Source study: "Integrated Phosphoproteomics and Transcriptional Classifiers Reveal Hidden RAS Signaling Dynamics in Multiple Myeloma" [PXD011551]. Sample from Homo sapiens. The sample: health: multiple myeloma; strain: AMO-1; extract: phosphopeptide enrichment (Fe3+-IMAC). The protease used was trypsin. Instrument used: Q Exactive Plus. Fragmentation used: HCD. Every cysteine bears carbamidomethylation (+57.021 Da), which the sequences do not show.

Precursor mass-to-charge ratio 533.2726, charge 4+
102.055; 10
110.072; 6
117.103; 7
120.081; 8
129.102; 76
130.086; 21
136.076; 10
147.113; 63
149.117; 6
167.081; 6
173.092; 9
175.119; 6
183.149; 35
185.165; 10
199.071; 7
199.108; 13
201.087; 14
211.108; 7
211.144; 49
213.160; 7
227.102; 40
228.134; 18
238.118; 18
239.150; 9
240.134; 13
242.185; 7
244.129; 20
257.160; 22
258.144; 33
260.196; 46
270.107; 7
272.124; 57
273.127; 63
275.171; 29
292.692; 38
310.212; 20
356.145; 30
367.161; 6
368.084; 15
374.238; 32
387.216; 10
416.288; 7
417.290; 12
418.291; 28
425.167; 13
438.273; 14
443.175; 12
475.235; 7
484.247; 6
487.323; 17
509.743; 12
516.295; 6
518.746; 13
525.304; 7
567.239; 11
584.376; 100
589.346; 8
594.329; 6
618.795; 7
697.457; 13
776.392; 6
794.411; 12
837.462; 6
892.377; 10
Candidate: AES[Phospho]PAEKVPEESVLPLVQK
Reliability: 99%
PTMs: phosphorylation on S3
Chemical formula: C91H153N22O34P
Calculated mass: 2129.0657 Da
Intensity explained: 50%
Cleavages seen: 9 of 18
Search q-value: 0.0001
Source protein: Apoptotic chromatin condensation inducer in the nucleus (ACIN1, Q9UKV3)
Precursor neutral mass: 2129.061 Da
Order taken from the database: A1-E2, P4-V8, P9-V13
Explained peaks: 147.113 [y1], 275.171 [y2], 374.238 [y3], 487.323 [y4], 584.376 [y5], 292.692 [y5++], 697.457 [y6], 201.087 [b2], 368.084 [b3], 892.377 [b8], 129.102 [y1-H2O], 130.086 [y1-NH3], 257.160 [y2-H2O], 258.144 [y2-NH3], 270.107 [b3-H3PO4], 367.161 [b4-H3PO4], 567.239 [b6-H3PO4], 618.795 [b12-H3PO4++], 173.092 [a2], 310.212 [internal VLP], 356.145 [internal PEE], 438.273 [internal PLVQ], 443.175 [internal PEES], 525.304 [internal PAEKV], 102.055 [imm E]